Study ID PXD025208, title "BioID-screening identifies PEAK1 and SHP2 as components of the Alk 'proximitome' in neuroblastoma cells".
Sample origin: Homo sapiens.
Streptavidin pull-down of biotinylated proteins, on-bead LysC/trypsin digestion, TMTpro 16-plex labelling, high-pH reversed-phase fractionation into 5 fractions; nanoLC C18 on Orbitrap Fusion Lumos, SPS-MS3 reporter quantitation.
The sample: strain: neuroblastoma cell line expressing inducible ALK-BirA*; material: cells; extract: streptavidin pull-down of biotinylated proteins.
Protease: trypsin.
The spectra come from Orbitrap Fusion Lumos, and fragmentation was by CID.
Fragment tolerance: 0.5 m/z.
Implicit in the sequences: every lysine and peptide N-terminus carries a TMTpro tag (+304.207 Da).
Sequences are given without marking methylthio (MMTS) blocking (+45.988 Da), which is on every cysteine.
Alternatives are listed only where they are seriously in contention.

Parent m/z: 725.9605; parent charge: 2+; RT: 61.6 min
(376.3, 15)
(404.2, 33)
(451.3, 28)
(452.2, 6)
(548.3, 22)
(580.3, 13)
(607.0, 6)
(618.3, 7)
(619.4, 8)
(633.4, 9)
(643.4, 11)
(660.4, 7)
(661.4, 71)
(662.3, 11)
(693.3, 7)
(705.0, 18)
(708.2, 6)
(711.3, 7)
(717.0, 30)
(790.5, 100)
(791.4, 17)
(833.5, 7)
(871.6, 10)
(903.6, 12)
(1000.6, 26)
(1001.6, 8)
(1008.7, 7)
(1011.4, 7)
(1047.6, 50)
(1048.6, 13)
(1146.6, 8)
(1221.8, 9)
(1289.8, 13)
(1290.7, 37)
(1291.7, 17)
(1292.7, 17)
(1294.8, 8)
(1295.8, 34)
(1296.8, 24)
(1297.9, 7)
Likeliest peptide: VGSLPLEK (99%)
Modified residues: only the fixed ones
Monoisotopic mass: 1449.9052 Da
Precursor mass error: +0.9 ppm
Share of listed intensity explained: 65%
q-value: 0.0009
From protein: G protein-regulated inducer of neurite outgrowth 1 (GPRIN1, Q7Z2K8)
Protein positions: 606-613
Fragment assignments: a1 (376.3); b1 (404.2); y1 (451.3); b3 (548.3); y2 (580.3); a4 (633.4); b4-H2O (643.4); b4 (661.4); b4 M+1 (662.3); y3 (693.3); prec-H2O++ (717.0); y4 (790.5); y4 M+1 (791.4); b6 (871.6); y5 (903.6); b7 (1000.6); b7 M+1 (1001.6); y7 (1047.6); y7 M+1 (1048.6)